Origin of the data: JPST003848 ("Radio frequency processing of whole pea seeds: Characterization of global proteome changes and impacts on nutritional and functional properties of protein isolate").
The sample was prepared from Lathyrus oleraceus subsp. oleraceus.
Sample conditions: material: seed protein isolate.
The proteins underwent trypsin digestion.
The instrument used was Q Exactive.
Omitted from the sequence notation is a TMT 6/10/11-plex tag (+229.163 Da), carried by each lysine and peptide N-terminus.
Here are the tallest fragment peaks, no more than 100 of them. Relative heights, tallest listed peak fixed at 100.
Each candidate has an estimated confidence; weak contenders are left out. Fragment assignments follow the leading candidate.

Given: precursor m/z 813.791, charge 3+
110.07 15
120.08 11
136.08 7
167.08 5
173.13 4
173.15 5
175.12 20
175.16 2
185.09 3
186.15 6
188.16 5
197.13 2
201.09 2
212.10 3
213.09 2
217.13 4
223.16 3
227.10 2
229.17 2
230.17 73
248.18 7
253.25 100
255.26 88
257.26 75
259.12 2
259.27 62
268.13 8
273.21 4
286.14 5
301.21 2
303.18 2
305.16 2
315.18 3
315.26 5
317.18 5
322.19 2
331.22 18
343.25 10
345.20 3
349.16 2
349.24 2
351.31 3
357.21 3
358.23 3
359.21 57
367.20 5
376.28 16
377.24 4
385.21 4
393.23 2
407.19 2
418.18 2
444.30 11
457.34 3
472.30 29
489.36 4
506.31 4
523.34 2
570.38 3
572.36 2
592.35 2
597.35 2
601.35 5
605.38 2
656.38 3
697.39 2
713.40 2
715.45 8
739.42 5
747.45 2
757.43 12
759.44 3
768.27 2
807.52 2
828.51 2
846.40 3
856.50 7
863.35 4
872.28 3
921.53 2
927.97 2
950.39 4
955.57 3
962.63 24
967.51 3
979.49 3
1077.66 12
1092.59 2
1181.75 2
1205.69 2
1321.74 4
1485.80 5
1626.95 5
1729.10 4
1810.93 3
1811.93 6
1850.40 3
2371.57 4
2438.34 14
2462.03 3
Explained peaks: 175.12 y1+; 322.19 y2+; 393.23 y3+; 506.31 y4+; 605.38 y5+; 962.63 y6+; 1077.66 y7+; 1321.74 y9+; 359.21 b1+; 472.30 b2+; 656.38 b4+; 757.43 b5+; 856.50 b6+; 955.57 b7+; 305.16 y2-NH3+; 739.42 b5-H2O+; 331.22 a1+; 444.30 a2+; 828.51 a6+; 268.13 internal-PST-H2O; 286.14 internal-PST; 385.21 internal-PSTV; 572.36 internal-DKV; 120.08 imm. F; 136.08 imm. Y; 230.17 cleaved tag
Suggested sequence: EIPSTVVYEDDKVLAFR 99%
Chemical formula: C106[13C]8H181N23[15N]2O33 | Theoretical neutral mass: 2438.3463 Da | Matched intensity: 36% | Precursor neutral mass: 2438.351 Da